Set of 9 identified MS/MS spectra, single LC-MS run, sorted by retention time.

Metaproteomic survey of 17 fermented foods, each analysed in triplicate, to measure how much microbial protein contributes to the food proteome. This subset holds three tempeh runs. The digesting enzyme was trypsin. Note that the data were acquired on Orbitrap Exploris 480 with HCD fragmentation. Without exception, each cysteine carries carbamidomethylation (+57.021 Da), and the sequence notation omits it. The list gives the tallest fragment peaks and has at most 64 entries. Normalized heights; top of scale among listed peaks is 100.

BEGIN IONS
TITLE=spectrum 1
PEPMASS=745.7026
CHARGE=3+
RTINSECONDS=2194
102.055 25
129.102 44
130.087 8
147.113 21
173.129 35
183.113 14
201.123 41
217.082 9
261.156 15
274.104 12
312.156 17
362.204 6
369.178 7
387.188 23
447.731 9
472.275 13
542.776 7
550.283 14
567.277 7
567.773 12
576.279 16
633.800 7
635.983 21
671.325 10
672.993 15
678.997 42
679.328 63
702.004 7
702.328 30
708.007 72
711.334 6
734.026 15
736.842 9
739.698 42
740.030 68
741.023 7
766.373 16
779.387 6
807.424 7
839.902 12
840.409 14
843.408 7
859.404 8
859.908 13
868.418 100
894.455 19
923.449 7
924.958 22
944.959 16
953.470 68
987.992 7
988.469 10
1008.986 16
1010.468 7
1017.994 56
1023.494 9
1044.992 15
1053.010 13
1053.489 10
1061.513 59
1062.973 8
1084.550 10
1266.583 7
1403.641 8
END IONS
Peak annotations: y1 +K = 147.113; y2 +N = 261.156; y3 +T = 362.204; y5 +ST = 550.283; y6 +E = 679.328; y7 +K = 807.424; y8 +S = 894.455; y8++ = 447.731; y9 +E = 1023.494; y10++ +Q = 576.279; y11 +D = 1266.583; y11++ = 633.800; y12 +H = 1403.641; y12++ = 702.328; y13++ +K = 766.373; y14++ +F = 839.902; y15++ +G = 868.418; y16++ +L = 924.958; y17++ +G = 953.470; y17+++ = 635.983; y18++ +E = 1017.994; y18+++ = 678.997; y19++ +S = 1061.513; y19+++ = 708.007; b2 +LS = 201.123; b4 +EG = 387.188; b10 = 1084.550; b10++ = 542.776; b12++ +QE = 671.325; b15++ +SKE = 843.408; b19++ = 1044.992; y1-H2O = 129.102; y1-NH3 = 130.087; y10-H2O++ = 567.277; y10-NH3++ = 567.773; y15-H2O++ = 859.404; y15-NH3++ = 859.908; y17-NH3++ = 944.959; y18-H2O++ = 1008.986; b2-H2O = 183.113; b3-H2O = 312.156; b4-H2O = 369.178; a2 = 173.129; p-H2O+++ = 739.698; p-NH3+++ = 740.030; internal-SE = 217.082; internal-SEG = 274.104; Imm-E = 102.055; y14++ 13C = 840.409
Rank 1: LSEGLGFKHDQESKESTTNK (99%)
Precursor error: +2.0 ppm | Share of listed intensity explained: 89% | Neutral mass: 2234.086 Da | Order taken from the database: S16-T17

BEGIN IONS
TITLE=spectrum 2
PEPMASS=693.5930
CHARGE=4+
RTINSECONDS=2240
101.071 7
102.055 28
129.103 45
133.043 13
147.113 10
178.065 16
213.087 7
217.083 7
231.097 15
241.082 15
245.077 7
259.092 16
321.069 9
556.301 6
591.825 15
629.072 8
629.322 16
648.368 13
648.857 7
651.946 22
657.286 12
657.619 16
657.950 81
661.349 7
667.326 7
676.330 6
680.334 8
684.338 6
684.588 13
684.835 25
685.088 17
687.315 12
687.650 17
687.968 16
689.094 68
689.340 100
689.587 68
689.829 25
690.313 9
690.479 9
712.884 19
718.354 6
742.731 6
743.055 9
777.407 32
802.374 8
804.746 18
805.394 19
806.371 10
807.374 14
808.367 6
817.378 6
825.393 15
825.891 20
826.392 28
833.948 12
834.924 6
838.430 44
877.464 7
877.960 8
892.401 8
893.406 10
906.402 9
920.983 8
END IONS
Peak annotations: y1 +K = 147.113; y10++ = 591.825; y11++ +I = 648.368; y12++ +E = 712.884; y13++ +E = 777.407; y14++ +L = 833.948; y14+++ = 556.301; y15++ +S = 877.464; y16++ +S = 920.983; y19+++ +EKQ = 742.731; y21+++ +GE = 804.746; y22+++ +T = 838.430; y22++++ = 629.072; b2 +EE = 259.092; y1-H2O = 129.103; b2-H2O = 241.082; a1 = 102.055; a2 = 231.097; p-H2O++++ = 689.094; p-NH3++++ = 689.340; Imm-Q = 101.071; y22++++ 13C = 629.322; p-NH3++++ 13C = 689.587; y15++ 13C = 877.960
Rank 1: EETGEEKQSSLEEISKHRAEAQQK (90%)
Precursor error: +2.1 ppm | Share of listed intensity explained: 52% | Neutral mass: 2770.343 Da | Order taken from the database: G4-E5, E6-Q8, S15-Q23

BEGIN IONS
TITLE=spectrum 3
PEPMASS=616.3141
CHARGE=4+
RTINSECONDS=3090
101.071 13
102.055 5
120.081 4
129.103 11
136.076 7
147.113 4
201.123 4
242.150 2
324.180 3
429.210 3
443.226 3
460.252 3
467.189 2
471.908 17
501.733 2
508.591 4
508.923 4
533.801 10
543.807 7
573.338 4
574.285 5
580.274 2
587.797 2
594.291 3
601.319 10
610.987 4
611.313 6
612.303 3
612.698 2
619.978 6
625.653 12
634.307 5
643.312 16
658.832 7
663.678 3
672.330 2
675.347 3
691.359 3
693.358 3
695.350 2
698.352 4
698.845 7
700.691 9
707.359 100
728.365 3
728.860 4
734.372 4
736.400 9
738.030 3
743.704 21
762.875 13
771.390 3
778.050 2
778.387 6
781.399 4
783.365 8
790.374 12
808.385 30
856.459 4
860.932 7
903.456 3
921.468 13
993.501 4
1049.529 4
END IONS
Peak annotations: y1 +K = 147.113; y10++ = 543.807; y11++ +D = 601.319; y12++ +D = 658.832; y13++ +P = 707.359; y13+++ = 471.908; y14++ +Q = 771.390; b5 = 594.291; b6 +V = 693.358; b7 +D = 808.385; b8 +I = 921.468; b9 +Q = 1049.529; b20+++ = 734.372; y1-H2O = 129.103; y7-NH3 = 856.459; y13-H2O++ = 698.352; y13-NH3++ = 698.845; y14-NH3++ = 762.875; b6-H2O = 675.347; b7-H2O = 790.374; b8-H2O = 903.456; a1 = 102.055; a2 = 201.123; internal-IQ = 242.150; internal-HDVD = 467.189; Imm-Q = 101.071
Rank 1: EVIHDVDIQPDDAAAAREVRDK (99%)
Precursor error: +3.1 ppm | Share of listed intensity explained: 59% | Neutral mass: 2461.227 Da | Order taken from the database: E1-D5, A13-R20

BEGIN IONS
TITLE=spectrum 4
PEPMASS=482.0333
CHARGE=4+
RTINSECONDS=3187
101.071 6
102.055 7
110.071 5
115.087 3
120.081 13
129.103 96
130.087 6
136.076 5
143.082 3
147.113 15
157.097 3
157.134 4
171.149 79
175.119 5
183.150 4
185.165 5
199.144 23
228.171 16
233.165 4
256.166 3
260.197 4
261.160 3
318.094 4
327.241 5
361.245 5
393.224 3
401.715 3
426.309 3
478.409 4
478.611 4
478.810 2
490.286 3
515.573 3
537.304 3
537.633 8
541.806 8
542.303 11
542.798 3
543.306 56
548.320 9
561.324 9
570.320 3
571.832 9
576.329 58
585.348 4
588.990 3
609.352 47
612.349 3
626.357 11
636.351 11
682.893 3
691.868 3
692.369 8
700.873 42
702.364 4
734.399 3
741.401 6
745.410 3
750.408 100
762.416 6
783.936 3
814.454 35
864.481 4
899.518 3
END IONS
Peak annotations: y1 +K = 147.113; y2 +L = 260.197; y3 +T = 361.245; y4 +E = 490.286; y5 +A = 561.324; y9 = 899.518; y11++ +SR = 571.832; y12++ +E = 636.351; y13++ +E = 700.873; y14++ +V = 750.408; y15++ +K = 814.454; y15+++ = 543.306; y16+++ +V = 576.329; y17+++ +V = 609.352; b2 +VV = 199.144; b4 +VK = 426.309; b12++ = 626.357; b13++ +I = 682.893; y1-H2O = 129.103; y1-NH3 = 130.087; y8-NH3++ = 393.224; y13-H2O++ = 691.868; y14-H2O++ = 741.401; a2 = 171.149; internal-VK = 228.171; internal-AIA = 256.166; internal-VVK = 327.241; Imm-E = 102.055
Rank 1: VVVKVEESRPGAIAETLK (99%)
Precursor error: +2.5 ppm | Share of listed intensity explained: 79% | Neutral mass: 1924.104 Da | Order taken from the database: S8-R9, P10-A12

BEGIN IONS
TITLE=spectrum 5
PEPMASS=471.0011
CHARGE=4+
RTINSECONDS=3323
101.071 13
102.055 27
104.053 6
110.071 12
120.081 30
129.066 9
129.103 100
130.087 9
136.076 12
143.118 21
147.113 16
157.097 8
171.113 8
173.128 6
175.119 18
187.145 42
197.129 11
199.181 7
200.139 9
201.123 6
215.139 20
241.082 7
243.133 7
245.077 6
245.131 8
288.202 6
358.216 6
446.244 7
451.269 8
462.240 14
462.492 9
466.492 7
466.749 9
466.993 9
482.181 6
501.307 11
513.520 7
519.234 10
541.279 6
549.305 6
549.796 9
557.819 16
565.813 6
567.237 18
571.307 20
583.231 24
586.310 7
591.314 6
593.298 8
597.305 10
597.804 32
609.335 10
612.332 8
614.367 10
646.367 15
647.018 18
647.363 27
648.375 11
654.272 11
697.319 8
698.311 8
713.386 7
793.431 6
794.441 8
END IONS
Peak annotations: y1 +R = 175.119; y3 +M[Oxidation]C = 482.181; y4 +T = 583.231; y5 +A = 654.272; b2++ +KK = 129.103; b9++ = 557.819; b10++ +L = 614.367; y4-CH4SO = 519.234; b9-NH3++ = 549.305; p-NH3++++ = 466.749; Imm-E = 102.055; Imm-M = 104.053
Rank 1: KKMEKELINLATM[Oxidation]CR (90%)
Precursor error: +3.8 ppm | Share of listed intensity explained: 29% | Neutral mass: 1879.975 Da | Order taken from the database: M3-N9, M13-C14

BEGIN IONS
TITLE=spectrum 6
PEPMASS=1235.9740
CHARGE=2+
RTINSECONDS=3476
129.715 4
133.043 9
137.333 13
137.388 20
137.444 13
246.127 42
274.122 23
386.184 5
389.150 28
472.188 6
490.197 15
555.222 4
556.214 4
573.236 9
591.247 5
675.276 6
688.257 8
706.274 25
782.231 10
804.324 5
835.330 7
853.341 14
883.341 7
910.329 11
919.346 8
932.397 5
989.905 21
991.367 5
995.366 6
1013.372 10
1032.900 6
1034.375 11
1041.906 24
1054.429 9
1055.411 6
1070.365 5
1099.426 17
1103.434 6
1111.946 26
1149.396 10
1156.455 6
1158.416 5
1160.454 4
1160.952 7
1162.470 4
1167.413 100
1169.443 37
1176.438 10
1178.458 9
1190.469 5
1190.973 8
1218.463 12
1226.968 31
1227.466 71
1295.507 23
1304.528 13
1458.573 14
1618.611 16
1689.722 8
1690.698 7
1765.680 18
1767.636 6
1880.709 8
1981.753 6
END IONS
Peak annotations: y7 = 782.231; y8 +K = 910.329; y9 +C = 1070.365; y10 +P = 1167.413; y11 +K = 1295.507; y12 +Y = 1458.573; y13 +C = 1618.611; y14 +F = 1765.680; y14++ = 883.341; y15 +D = 1880.709; y16 +T = 1981.753; y16++ = 991.367; y17++ +T = 1041.906; y18++ +D = 1099.426; b2 +CL = 274.122; b3 +D = 389.150; b4 +T = 490.197; b5 +T = 591.247; b6 +D = 706.274; b7 +F = 853.341; b8 +C = 1013.372; b9 +Y = 1176.438; b10 +K = 1304.528; b13 +PCK = 1689.722; b15++ +SS = 932.397; b16++ +D = 989.905; b17++ +E = 1054.429; b18++ +D = 1111.946; b19++ +D = 1169.443; y10-H2O = 1149.396; y17-H2O++ = 1032.900; b4-H2O = 472.188; b5-H2O = 573.236; b6-H2O = 688.257; b7-H2O = 835.330; b8-H2O = 995.366; b9-H2O = 1158.416; b18-NH3++ = 1103.434; b19-H2O++ = 1160.454; b19-NH3++ = 1160.952; a1 = 133.043; a2 = 246.127; p-H2O++ = 1226.968; p-NH3++ = 1227.466; internal-KPC = 386.184; internal-PCKSSD = 675.276
Rank 1: CLDTTDFCYKPCKSSDEDDD (99%)
Precursor error: +3.5 ppm | Share of listed intensity explained: 84% | Neutral mass: 2469.933 Da | Order taken from the database: C1-L2

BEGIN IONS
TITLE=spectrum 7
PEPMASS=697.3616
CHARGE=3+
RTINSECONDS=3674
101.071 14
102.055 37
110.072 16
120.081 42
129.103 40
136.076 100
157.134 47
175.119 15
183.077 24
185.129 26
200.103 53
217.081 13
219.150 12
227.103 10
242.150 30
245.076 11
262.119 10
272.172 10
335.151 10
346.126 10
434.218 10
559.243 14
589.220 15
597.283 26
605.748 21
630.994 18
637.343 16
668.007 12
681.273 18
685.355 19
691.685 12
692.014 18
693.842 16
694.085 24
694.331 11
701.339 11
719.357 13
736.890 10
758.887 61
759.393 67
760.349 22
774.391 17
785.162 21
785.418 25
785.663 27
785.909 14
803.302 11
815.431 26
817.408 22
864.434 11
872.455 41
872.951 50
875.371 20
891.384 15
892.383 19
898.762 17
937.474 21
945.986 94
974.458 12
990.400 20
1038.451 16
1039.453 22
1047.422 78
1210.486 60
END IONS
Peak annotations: y1 +R = 175.119; y12++ = 685.355; y13++ +F = 758.887; y14++ +I = 815.431; y15++ +N = 872.455; y16++ +F = 945.986; y16+++ = 630.994; b2 +AQ = 200.103; y16-NH3++ = 937.474; b2-NH3 = 183.077; b11-NH3++ = 637.343; p-NH3+++ = 691.685; Imm-Q = 101.071; Imm-F = 120.081; Imm-Y = 136.076; p-NH3+++ 13C = 692.014; y13++ 13C = 759.393; y15++ 13C = 872.951
Rank 1: AQFNIFSKRPTFSNGYGR (90%)
Precursor error: +6.5 ppm | Share of listed intensity explained: 43% | Neutral mass: 2089.063 Da | Order taken from the database: A1-Q2, S7-G17
Likely interfering peptide: ALYGDDYYVCR/2 at m/z 697.81, with b2 = 185.129; y2 = 335.151; y3 = 434.218; y4 = 597.283; y5 = 760.349; y6 = 875.371; y7 = 990.400; y8 = 1047.422; y9 = 1210.486

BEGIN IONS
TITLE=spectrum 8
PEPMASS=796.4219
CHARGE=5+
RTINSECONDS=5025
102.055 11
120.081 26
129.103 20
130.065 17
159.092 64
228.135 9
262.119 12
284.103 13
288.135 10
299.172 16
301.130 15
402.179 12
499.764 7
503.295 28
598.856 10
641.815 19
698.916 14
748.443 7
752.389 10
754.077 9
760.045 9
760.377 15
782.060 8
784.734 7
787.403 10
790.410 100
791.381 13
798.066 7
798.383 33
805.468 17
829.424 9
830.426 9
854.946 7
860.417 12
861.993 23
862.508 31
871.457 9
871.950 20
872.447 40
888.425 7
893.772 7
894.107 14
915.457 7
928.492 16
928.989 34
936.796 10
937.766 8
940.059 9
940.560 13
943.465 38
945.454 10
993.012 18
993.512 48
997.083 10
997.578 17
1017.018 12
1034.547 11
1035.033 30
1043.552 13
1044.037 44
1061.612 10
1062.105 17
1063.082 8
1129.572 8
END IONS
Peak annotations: y10++ = 598.856; y12++ +TV = 698.916; y13++ +V = 748.443; y14++ +N = 805.468; y17++ +GVL = 940.059; y18++ +N = 997.083; y19++ +E = 1061.612; b7 = 829.424; b8 +N = 943.465; b11++ +PNQ = 641.815; y1-H2O = 129.103; y5-H2O++ = 299.172; Imm-E = 102.055; Imm-F = 120.081; y17++ 13C = 940.560; y18++ 13C = 997.578; y19++ 13C = 1062.105
Rank 1: FRLPEDANPNQISCTLENGVLNVTVPKVEKKPENK (90%)
Precursor error: +1.3 ppm | Share of listed intensity explained: 23% | Neutral mass: 3977.073 Da | Order taken from the database: F1-A7, P9-Q11, I12-L16, G19-L21, T24-V25, P26-K35

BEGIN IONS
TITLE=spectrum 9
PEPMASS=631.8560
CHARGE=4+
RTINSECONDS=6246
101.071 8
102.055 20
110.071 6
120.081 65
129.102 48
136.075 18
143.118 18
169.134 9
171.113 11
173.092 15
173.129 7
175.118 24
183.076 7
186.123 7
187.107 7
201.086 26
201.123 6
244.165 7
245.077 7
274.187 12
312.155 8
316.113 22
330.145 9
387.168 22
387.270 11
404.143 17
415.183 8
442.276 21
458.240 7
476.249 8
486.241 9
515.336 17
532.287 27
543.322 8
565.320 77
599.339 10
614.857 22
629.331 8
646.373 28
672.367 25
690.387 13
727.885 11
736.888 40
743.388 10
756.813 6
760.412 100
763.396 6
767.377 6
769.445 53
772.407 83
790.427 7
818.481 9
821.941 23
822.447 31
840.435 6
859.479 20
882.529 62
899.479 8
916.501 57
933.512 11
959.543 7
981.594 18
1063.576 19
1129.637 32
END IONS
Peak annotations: y1 +R = 175.118; y4 +PLG = 442.276; y5 +T = 543.322; y6 +F = 690.387; y7 +K = 818.481; y8 +D = 933.512; y10 +PV = 1129.637; y10++ = 565.320; y11++ +V = 614.857; y12++ +D = 672.367; y13++ +E = 736.888; y14++ +A = 772.407; y15++ +V = 821.941; b5 = 599.339; b7 +LG = 769.445; b8 +I = 882.529; b9 +V = 981.594; y13-H2O++ = 727.885; y14-H2O++ = 763.396; b3-H2O++ = 169.134; internal-LG-CO = 143.118; internal-LG = 171.113; internal-DE = 245.077; internal-DVP = 312.155; internal-AED = 316.113; internal-DELG = 415.183; Imm-E = 102.055; Imm-F = 120.081; y15++ 13C = 822.447
Rank 1: KLLDELGIVAEDVPVDKFTPLGR (99%)
Precursor error: +0.0 ppm | Share of listed intensity explained: 56% | Neutral mass: 2523.395 Da | Order taken from the database: K1-E5, L6-G7, P14-V15, P20-G22
Likely interfering peptide: EAFGVNMQIVR/2 at m/z 632.33, with b2 = 201.086; y2 = 274.187; y3 = 387.270; y5 = 646.373; y6 = 760.412; y7 = 859.479; y8 = 916.501